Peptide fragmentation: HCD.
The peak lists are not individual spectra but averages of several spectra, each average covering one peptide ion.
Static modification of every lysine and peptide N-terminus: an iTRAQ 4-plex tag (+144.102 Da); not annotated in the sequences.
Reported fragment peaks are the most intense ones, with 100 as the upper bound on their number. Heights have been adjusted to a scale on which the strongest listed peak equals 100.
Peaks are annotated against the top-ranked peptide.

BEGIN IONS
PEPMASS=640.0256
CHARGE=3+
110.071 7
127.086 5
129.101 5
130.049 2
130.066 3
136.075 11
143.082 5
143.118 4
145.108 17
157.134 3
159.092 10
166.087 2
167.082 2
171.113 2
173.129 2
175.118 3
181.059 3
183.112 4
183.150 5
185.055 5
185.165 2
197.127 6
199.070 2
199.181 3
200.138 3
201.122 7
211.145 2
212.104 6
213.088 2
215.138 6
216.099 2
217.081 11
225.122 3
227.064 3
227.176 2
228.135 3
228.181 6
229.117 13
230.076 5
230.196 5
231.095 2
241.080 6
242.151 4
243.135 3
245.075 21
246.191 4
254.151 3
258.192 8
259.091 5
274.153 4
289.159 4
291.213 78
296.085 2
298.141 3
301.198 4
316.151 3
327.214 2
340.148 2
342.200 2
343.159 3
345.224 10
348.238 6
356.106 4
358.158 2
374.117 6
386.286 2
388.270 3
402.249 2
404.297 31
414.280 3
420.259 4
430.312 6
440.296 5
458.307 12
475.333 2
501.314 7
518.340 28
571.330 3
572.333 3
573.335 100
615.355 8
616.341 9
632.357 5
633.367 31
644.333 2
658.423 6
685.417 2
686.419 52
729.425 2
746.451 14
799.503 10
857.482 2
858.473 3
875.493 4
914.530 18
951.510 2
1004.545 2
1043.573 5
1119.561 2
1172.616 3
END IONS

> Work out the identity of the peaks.
145.108 [cleaved tag] | 173.129 [internal SI-CO] | 183.112 [internal SI-H2O] | 199.181 [internal LL-CO] | 200.138 [internal NL-CO] | 201.122 [internal SI] | 215.138 [internal EL-CO] | 217.081 [internal DE-CO] | 225.122 [internal EL-H2O] | 227.064 [internal DE-H2O] | 227.176 [internal LL] | 228.135 [internal NL] | 229.117 [internal ID] | 230.076 [internal DN] | 230.196 [a1] | 231.095 [internal EE-CO] | 241.080 [internal EE-H2O] | 243.135 [internal EL] | 245.075 [internal DE] | 258.192 [b1] | 259.091 [internal EE] | 291.213 [y1] | 298.141 [internal SID-H2O] | 316.151 [internal SID] | 327.214 [b2-H2O] | 340.148 [internal LDE-H2O] | 342.200 [internal IDL] | 343.159 [internal LDN] | 345.224 [b2] | 356.106 [internal DEE-H2O] | 358.158 [internal LDE] | 374.117 [internal DEE] | 386.286 [y2-H2O] | 404.297 [y2] | 430.312 [a3] | 440.296 [b3-H2O] | 458.307 [b3] | 501.314 [y3-NH3] | 518.340 [y3] | 573.335 [b4] | 615.355 [y4-H2O] | 616.341 [y4-NH3] | 633.367 [y4] | 658.423 [a5] | 686.419 [b5] | 729.425 [y5-NH3] | 746.451 [y5] | 799.503 [b6] | 857.482 [y6-H2O] | 858.473 [y6-NH3] | 875.493 [y6] | 914.530 [b7] | 1043.573 [b8] | 1119.561 [y8] | 1172.616 [b9]

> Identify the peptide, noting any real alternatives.
LSIDLLDEELDNLK
How sure: confident, 99%

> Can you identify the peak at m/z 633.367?
The ion y4 accounts for m/z 633.367: the last 4 residues (DNLK), charge 1+.